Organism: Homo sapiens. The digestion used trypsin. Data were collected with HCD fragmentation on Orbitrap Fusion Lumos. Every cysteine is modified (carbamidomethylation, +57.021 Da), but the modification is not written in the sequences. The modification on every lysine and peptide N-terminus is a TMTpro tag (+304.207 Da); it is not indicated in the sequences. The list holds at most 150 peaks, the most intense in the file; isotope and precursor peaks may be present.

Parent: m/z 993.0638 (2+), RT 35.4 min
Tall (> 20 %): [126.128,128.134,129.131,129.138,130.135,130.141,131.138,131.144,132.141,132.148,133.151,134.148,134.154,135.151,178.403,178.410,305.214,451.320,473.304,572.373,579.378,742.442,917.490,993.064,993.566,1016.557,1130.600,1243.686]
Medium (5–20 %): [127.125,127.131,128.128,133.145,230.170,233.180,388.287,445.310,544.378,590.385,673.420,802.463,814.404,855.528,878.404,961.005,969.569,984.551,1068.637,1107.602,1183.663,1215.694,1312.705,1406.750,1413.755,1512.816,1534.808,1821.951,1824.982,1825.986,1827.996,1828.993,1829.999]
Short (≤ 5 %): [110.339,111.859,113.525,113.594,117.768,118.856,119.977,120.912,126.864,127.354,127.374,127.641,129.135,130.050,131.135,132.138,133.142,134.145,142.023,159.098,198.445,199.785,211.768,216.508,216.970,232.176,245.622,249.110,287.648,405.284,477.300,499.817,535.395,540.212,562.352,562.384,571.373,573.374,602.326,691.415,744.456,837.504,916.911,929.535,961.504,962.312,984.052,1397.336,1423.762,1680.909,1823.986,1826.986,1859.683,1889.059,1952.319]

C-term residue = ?
Lysine, symbol K.

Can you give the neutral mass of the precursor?
Neutral mass: 1984.113 Da; formula: (m/z − 1.00728) × 2.

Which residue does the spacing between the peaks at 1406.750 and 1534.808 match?
Here the gap is 128.058, a match for glutamine (Q) with its residue mass of 128.059.

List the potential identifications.
PAVTEDVNIYQK (prob. 0.99)

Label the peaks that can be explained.
tag reporter: 126.128
tag reporter: 127.125
tag reporter: 127.131
tag reporter: 128.128
tag reporter: 128.134
tag reporter: 129.131
tag reporter: 129.135
tag reporter: 129.138
tag reporter: 130.135
tag reporter: 130.141
tag reporter: 131.135
tag reporter: 131.138
tag reporter: 131.144
tag reporter: 132.138
tag reporter: 132.141
tag reporter: 132.148
tag reporter: 133.142
tag reporter: 133.145
tag reporter: 133.151
tag reporter: 134.145
tag reporter: 134.148
tag reporter: 134.154
tag reporter: 135.151
cleaved tag: 305.214
a2: 445.310
y1: 451.320
b2: 473.304
a3: 544.378
y2-NH3: 562.352
b3: 572.373
b3 M+1: 573.374
y2: 579.378
b4: 673.420
y3: 742.442
b5: 802.463
y4: 855.528
b6: 917.490
y5: 969.569
prec-H2O^2: 984.052
prec-NH3^2: 984.551
prec^2: 993.064
prec^2 M+1: 993.566
b7: 1016.557
y6: 1068.637
b8: 1130.600
y7: 1183.663
a9: 1215.694
b9: 1243.686
y8: 1312.705
b10: 1406.750
y9: 1413.755
y10: 1512.816
b11: 1534.808